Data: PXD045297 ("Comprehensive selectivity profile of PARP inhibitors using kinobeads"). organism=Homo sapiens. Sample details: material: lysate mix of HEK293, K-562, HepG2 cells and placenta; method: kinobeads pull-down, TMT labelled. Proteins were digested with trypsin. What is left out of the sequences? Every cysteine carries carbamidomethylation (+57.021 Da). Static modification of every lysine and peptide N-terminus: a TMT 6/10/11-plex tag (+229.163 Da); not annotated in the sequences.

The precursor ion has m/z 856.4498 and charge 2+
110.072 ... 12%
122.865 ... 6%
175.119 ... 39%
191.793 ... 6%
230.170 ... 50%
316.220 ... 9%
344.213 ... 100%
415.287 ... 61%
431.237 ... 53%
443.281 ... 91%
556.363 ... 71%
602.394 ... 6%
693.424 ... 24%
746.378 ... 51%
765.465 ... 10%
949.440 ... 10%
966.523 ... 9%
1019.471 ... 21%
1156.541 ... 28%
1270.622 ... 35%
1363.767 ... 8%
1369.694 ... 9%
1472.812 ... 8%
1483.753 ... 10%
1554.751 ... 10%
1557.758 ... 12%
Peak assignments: [(175.119, "y1+ +R"), (431.237, "y4+ +GAQ"), (746.378, "y7+ +SVE"), (1019.471, "y10+ +ASD"), (1156.541, "y11+ +H"), (344.213, "b1+ +N"), (443.281, "b2+ +V"), (556.363, "b3+ +I"), (693.424, "b4+ +H"), (966.523, "b7+ +ASD"), (316.220, "a1+"), (415.287, "a2+"), (110.072, "H immonium"), (230.170, "whole tag")]
Best match: NVIHASDSVEGAQR
Assignment confidence: almost certain, 99%
Modifications: only the fixed ones
Formula: C68[13C]4H119N22[15N]O25
Explained intensity: 83%
Bonds covered: 7 of 13
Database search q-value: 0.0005
From protein: Nucleoside diphosphate kinase, mitochondrial (NME4, O00746)
Neutral mass: 1710.885 Da
Order taken from the database: A5-D7, S8-E10, G11-Q13